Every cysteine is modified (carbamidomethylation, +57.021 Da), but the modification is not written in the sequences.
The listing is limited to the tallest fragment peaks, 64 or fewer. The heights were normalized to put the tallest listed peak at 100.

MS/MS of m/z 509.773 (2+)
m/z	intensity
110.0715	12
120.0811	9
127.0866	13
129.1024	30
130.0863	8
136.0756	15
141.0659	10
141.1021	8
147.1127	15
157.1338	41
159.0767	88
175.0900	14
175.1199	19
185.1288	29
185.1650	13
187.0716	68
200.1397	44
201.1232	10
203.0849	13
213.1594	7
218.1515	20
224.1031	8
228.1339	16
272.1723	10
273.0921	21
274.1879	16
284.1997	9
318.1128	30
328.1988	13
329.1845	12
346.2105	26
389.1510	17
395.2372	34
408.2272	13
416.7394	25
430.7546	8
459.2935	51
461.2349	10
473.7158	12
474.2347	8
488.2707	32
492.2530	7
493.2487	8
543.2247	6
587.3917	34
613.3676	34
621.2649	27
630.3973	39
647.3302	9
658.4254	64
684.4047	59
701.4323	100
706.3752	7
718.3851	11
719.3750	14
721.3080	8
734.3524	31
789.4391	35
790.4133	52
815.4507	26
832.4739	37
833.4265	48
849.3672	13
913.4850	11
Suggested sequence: DAMAK[Carbamyl]IQAK [highly likely]
Chemical formula: C42H75N13O14S
Theoretical neutral mass: 1017.5277 Da
Explained intensity: 52%
Cleavages seen: 7 of 8
Measured neutral mass: 1017.531 Da
Order taken from the database: D1-A2
Identified fragments:
- y6, 701.4323
- a2, 159.0767
- b2, 187.0716
- y6-NH3, 684.4047
- y4, 459.2935
- y2-H2O, 200.1397
- y5, 630.3973
- y7, 832.4739
- y5-NH3, 613.3676
- b3, 318.1128
- y1-H2O, 129.1024
- y7-NH3, 815.4507
- y3, 346.2105
- y7++, 416.7394
- y2, 218.1515
- b4, 389.1510
- y1, 147.1127
- internal AM-CO, 175.0900
- y7-NH3++, 408.2272
- y3-H2O, 328.1988
- internal AM, 203.0849
- y3-NH3, 329.1845
- y2-NH3, 201.1232
- y1-NH3, 130.0863
- b5-NH3, 543.2247

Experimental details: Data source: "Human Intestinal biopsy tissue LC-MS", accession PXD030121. In terms of species, the sample is from Homo sapiens. Conditions of this sample: material: colon biopsy tissue; clinical group: severe ulcerative colitis; treatment: none (no infliximab history). Digestion was done with trypsin. The mass spectrometer used was Orbitrap Exploris 480, with HCD as the fragmentation method.